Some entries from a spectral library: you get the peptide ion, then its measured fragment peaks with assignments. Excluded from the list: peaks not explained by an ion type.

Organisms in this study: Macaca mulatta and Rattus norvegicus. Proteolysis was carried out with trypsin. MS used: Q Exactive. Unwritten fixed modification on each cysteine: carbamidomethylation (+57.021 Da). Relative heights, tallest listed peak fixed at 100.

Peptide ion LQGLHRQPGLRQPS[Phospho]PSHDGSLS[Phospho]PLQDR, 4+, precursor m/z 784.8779
242.148 12 b2
290.143 8 y2
299.170 5 b3
314.672 5 y5++
418.199 7 y3
603.795 12 y11-H3PO4++
628.337 100 y5
647.323 4 y12-H3PO4++
692.895 11 b12++
693.399 15 b12++ iso1
695.837 19 y13-H3PO4++
697.358 24 y6-H3PO4
744.826 9 y13++
760.382 32 precursor-H3PO4++++
760.628 67 precursor-H3PO4++++ iso1
760.879 63 precursor-H3PO4++++ iso2
775.938 55 b14-H3PO4++
810.441 18 y7-H3PO4
867.970 15 b16-H3PO4++
873.437 4 b15++
897.468 10 y8-H3PO4
907.968 7 b16-H2O++
908.454 17 b16-NH3++
954.498 32 y9-H3PO4
969.962 4 y17-H3PO4++
1052.484 18 y9
1069.518 29 y10-H3PO4
1167.501 9 y10
Assignment confidence: 90%
Other contenders: LQGLHRQPGLRQPS[Phospho]PSHDGS[Phospho]LSPLQDR	5%

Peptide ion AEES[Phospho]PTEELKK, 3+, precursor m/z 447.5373
101.107 3 K immonium
102.055 54 E immonium
129.102 100 y1-H2O
130.086 31 y1-NH3
147.112 48 y1
173.092 81 a2
201.086 37 b2
257.198 3 y2-H2O
275.206 15 y2
388.291 15 y3
422.741 7 y7++
457.193 5 internal PTEE
457.252 18 y8-H3PO4++
517.334 13 y4
521.774 7 y9-H3PO4++
646.372 16 y5
747.419 12 y6
844.476 12 y7
Assignment confidence: 99%

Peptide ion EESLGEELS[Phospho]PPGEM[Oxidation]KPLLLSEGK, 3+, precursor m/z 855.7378
204.134 24 y2
231.096 39 a2
241.081 48 b2-H2O
259.091 50 b2
316.114 16 internal GEE
328.113 55 b3-H2O
333.176 11 y3
346.122 24 b3
420.206 44 y4
498.219 23 b5-H2O
533.293 18 y5
656.303 7 internal PPGEM[Oxidation]K
707.880 11 y13++
724.411 25 y14-CH4SO++
747.397 12 y14-H2O++
756.409 100 y14++
790.917 24 y15-H3PO4++
791.425 34 y15-H3PO4++ iso1
847.459 25 y16-H3PO4++
911.979 10 y17-H3PO4++
976.508 12 y18-H3PO4++
1005.013 36 y19-H3PO4++
1005.510 49 y19-H3PO4++ iso1
1054.006 6 y19++
1054.500 14 y19++ iso1
1105.074 11 y21-H3PO4++
1350.753 10 y13-CH4SO
1414.759 22 y13
1511.806 15 y14
1512.807 16 y14 iso1
Assignment confidence: 99%

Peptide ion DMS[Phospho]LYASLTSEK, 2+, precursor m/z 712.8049
102.055 21 E immonium
104.052 6 M immonium
129.102 70 y1-H2O
130.086 19 y1-NH3
136.075 28 Y immonium
147.112 20 y1
219.079 44 a2
247.073 19 b2
258.143 6 y2-H2O
276.154 7 y2
316.095 71 b3-H3PO4
363.186 22 y3
429.178 34 b4-H3PO4
464.233 43 y4
540.774 9 y10-H3PO4++
577.316 17 y5
664.355 51 y6
718.354 8 y7-NH3
735.385 100 y7
898.446 92 y8
1011.533 16 y9
1178.538 7 y10
Assignment confidence: 99%

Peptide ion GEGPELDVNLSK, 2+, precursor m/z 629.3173
102.055 24 E immonium
127.086 54 internal GP-CO
129.102 63 y1-H2O
130.086 11 y1-NH3
147.112 44 y1
155.081 70 internal GP
159.076 45 a2
187.071 50 b2
199.107 11 internal PE-CO
216.134 10 y2-H2O
227.101 35 internal PE
228.133 8 internal NL
234.144 51 y2
243.132 6 internal EL
244.093 10 b3
284.124 44 internal EGP
329.144 18 internal DVN
340.186 6 internal PEL
347.229 9 y3
442.228 8 internal LDVN
452.176 7 b5-H2O
455.212 6 internal PELD
461.269 39 y4
507.775 56 y9++
560.343 41 y5
620.809 7 precursor-NH3++
675.366 100 y6
788.447 82 y7
899.474 24 y8-H2O
917.492 49 y8
1014.540 10 y9
Assignment confidence: 99%

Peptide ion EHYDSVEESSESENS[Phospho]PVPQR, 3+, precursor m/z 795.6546
175.118 16 y1
189.086 2 internal ES-CO
199.071 7 internal ES-H2O
216.098 2 internal EN-CO
217.081 6 internal ES
226.080 2 internal EN-H2O
226.118 6 internal PQ
241.081 6 internal EE-H2O
244.091 3 internal EN
249.097 7 b2-H2O
259.091 3 internal EE
267.108 9 b2
331.126 2 internal SEN
382.221 2 y3-H2O
383.202 3 y3-NH3
390.209 6 y7-H3PO4++
400.229 100 y3
430.170 7 b3
527.186 6 b4-H2O
545.200 2 b4
596.350 27 y5
614.216 7 b5-H2O
632.226 2 b5
665.369 8 y6-H3PO4
713.283 12 b6-H2O
731.297 13 b6
763.354 6 y6
779.412 11 y7-H3PO4
842.330 6 b7-H2O
860.336 13 b7
877.388 2 y7
971.384 5 b8-H2O
989.376 9 b8
995.487 6 y9-H3PO4
1058.406 7 b9-H2O
1076.412 5 b9
1093.471 8 y9
1145.441 2 b10-H2O
1274.481 3 b11-H2O
1691.640 3 b15-H3PO4
Assignment confidence: 99%